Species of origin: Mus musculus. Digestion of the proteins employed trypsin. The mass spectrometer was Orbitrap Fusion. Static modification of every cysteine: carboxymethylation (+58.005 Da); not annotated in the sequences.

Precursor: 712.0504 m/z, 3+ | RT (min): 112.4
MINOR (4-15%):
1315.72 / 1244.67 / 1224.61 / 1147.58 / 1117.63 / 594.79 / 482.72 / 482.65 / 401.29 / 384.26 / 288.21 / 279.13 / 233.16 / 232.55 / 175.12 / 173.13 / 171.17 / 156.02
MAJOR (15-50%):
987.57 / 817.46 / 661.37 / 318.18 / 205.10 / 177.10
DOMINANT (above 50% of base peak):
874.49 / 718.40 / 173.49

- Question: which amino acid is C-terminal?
  Arginine [R].

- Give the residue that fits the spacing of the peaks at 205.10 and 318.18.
  The interval measures 113.08 and matches leucine or isoleucine (L/I), residue mass 113.08.

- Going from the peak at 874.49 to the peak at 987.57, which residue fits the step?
  Gap: 113.08 | Match: leucine or isoleucine (L/I) | Residue mass: 113.08

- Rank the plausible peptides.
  {"GFLFGPSLAQELGVGCVLIR": "99%"}

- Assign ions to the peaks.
  y1 = 175.12, a2 = 177.10, b2 = 205.10, y2 = 288.21, b3 = 318.18, y3-NH3 = 384.26, y3 = 401.29, y5 = 661.37, y6 = 718.40, y7 = 817.46, y8 = 874.49, y9 = 987.57, b11 = 1147.58, y11 = 1244.67, y12 = 1315.72

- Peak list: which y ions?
  y1, y2, y3, y5, y6, y7, y8, y9, y11 and y12.